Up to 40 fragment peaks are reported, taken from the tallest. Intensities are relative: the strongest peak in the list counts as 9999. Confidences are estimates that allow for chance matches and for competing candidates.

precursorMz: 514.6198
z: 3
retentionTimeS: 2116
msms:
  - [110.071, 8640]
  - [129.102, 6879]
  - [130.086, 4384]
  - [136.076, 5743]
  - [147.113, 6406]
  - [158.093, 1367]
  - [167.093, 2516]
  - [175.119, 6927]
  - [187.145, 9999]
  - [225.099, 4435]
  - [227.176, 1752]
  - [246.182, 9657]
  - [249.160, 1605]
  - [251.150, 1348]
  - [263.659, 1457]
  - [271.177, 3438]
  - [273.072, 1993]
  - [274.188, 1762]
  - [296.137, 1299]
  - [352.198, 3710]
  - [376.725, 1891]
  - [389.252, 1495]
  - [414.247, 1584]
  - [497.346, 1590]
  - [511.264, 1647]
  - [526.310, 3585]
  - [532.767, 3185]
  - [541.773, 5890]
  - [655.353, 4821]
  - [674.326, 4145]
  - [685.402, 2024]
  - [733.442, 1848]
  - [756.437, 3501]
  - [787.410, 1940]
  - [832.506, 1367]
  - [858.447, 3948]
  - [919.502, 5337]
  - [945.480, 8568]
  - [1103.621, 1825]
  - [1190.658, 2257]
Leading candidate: TLHSAIYAARPDVK
Estimated confidence: 0.99
Modifications: none; Molecular formula: C69H112N20O20; Monoisotopic mass: 1540.8362 Da; Mass error: +0.9 ppm; Explained intensity: 56%; Bond coverage: 7 of 13; Protein: Alpha-adducin (ADD1, P35611); Location: 222-235; Taxon: Homo sapiens; Residues the ladder does not order: T1-H3, A5-I6, A9-D12
Peak assignments: H immonium 110.071, y1-H2O 129.102, y1-NH3 130.086, Y immonium 136.076, y1 147.113, a2 187.145, HS internal 225.099, y2 246.182, LH internal 251.150, HSA internal 296.137, b3 352.198, y12-H2O++ 655.353, y6 685.402, y7 756.437, y8 919.502, y10 1103.621, y11 1190.658

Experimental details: Sample origin: Homo sapiens. The sample: clinical group: histologically normal; time: adult; material: frontal cortex; extract: basic reversed-phase peptide fractionation; method: basic reversed-phase fractionation, LTQ Orbitrap Elite; fraction: 12. Frag. method: HCD.